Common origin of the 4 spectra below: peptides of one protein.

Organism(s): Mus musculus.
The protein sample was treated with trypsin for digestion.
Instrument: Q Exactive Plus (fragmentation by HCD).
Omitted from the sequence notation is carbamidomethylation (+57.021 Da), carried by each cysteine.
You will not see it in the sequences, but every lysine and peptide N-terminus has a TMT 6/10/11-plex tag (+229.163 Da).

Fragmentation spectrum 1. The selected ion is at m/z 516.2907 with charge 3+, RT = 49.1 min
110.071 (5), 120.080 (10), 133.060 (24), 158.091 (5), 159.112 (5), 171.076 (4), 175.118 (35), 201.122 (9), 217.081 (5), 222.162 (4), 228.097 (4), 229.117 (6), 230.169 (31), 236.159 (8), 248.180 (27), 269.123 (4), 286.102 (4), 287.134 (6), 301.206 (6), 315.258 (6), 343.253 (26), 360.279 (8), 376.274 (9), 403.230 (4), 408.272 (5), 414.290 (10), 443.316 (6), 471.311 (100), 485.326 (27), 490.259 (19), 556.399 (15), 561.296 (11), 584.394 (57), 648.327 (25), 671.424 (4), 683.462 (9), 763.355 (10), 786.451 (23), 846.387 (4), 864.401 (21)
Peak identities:
y1+	175.118
y3+	403.230
y4+	490.259
y5+	561.296
y6+	648.327
y7+	763.355
y8+	864.401
b1+	343.253
b2+	471.311
b3+	584.394
b4+	683.462
y1-NH3+	158.091
y2-NH3+	287.134
y8-H2O+	846.387
a1+	315.258
a2+	443.316
a3+	556.399
int VT	201.122
int TD	217.081
int VE	229.117
whole tag	230.169
Possible identities:
- IQIVTDSASVER (prob. 0.99)

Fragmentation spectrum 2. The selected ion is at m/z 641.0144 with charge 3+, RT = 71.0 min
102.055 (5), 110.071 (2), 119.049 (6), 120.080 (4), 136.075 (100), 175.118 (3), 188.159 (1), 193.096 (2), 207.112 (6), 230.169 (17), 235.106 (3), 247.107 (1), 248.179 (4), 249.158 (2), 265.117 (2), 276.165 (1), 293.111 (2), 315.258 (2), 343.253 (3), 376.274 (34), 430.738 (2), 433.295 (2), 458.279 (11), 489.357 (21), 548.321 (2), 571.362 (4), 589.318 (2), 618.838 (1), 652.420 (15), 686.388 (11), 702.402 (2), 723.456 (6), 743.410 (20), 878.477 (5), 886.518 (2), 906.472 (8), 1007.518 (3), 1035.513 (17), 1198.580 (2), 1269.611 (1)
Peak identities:
y1+	376.274
y2+	489.357
y3+	652.420
y4+	723.456
y5+	886.518
b1+	343.253
b2+	458.279
b3+	571.362
b4+	686.388
b5+	743.410
b6+	906.472
b7+	1035.513
b8+	1198.580
b9+	1269.611
a1+	315.258
a6+	878.477
a7+	1007.518
int YA-CO	207.112
int YA	235.106
int YE-CO	265.117
int YE	293.111
E immonium	102.055
Y immonium	136.075
whole tag	230.169
Possible identities:
- LDIDGYEYAYLK (prob. 0.99)

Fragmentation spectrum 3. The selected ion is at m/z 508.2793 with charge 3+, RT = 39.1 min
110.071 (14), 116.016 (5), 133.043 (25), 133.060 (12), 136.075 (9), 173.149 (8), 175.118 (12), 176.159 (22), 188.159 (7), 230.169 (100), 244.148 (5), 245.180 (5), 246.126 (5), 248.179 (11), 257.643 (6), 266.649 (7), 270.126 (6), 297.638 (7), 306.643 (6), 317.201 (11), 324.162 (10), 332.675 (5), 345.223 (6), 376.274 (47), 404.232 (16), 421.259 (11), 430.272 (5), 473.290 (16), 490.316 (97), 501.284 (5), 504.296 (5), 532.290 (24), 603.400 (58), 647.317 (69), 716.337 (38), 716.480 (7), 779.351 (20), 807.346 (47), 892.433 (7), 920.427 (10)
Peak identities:
y1+	376.274
y2+	490.316
y3+	603.400
y4+	716.480
b1+	317.201
b2+	404.232
b3+	532.290
b4+	647.317
b5+	807.346
b6+	920.427
y2-NH3+	473.290
a3+	504.296
a5+	779.351
a6+	892.433
C(cam) immonium	133.043
whole tag	230.169
Possible identities:
- SSQDCIINK (prob. 0.99)

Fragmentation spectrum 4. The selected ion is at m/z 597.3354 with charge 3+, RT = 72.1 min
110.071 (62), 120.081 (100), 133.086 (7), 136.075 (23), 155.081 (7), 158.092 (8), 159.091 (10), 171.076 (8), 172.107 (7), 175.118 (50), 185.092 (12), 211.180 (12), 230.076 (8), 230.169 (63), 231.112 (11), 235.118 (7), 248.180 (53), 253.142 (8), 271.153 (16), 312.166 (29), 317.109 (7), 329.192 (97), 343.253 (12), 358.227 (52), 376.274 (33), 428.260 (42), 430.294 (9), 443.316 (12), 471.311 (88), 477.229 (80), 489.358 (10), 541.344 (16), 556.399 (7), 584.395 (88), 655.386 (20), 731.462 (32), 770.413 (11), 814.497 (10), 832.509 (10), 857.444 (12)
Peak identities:
y1+	175.118
y3+	329.192
y4+	428.260
y5+	541.344
y6+	655.386
y7+	770.413
y8+	857.444
b1+	358.227
b2+	471.311
b3+	584.395
b4+	731.462
b5+	832.509
y1-NH3+	158.092
y3-NH3+	312.166
b5-H2O+	814.497
a2+	443.316
a3+	556.399
int PG	155.081
int DN	230.076
int SDN	317.109
F immonium	120.081
whole tag	230.169
Possible identities:
- QLIFTTSDNLVPGR (prob. 0.99)

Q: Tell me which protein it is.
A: Nuclear receptor subfamily 2 group C member 2 (Nr2c2, P49117).

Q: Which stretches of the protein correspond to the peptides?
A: QLIFTTSDNLVPGR (76-89), IQIVTDSASVER (90-101), SSQDCIINK (155-163), LDIDGYEYAYLK (485-496).

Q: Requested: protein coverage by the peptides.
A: 47 out of 596 residues (8%).